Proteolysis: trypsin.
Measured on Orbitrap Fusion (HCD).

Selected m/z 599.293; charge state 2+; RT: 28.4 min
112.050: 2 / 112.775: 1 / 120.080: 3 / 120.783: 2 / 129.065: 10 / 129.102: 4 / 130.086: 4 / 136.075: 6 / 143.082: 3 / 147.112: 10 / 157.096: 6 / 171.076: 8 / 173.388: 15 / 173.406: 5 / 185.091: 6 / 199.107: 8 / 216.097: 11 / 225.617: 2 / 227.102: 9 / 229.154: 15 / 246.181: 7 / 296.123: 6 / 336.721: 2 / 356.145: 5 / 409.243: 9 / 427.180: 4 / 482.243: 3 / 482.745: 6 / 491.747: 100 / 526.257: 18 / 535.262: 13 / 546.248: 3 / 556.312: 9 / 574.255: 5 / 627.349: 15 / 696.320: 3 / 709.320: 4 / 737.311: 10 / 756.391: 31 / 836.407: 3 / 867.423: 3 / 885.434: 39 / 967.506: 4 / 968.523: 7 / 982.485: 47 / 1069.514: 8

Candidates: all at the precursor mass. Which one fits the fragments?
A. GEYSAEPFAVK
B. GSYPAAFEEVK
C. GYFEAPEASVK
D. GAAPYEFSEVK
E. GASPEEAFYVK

It's E: GASPEEAFYVK. Count of matched b and y ions: 2 for A, 2 for B, 2 for C, 5 for D and 13 for E.

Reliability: very strong, 99%
Peaks accounted for:
120.080: Imm-F
129.065: b2
129.102: y1-H2O
130.086: y1-NH3
136.075: Imm-Y
147.112: y1
157.096: int(SP-CO)
185.091: int(SP)
199.107: int(PE-CO)
216.097: b3
227.102: int(PE)
229.154: y2-NH3
246.181: y2
356.145: int(PEE)
409.243: y3
427.180: int(PEEA)
482.745: y8-H2O^2+
491.747: y8^2+
526.257: y9-H2O^2+
535.262: y9^2+
556.312: y4
627.349: y5
737.311: int(PEEAFY)
756.391: y6
867.423: y7-H2O
885.434: y7
982.485: y8
1069.514: y9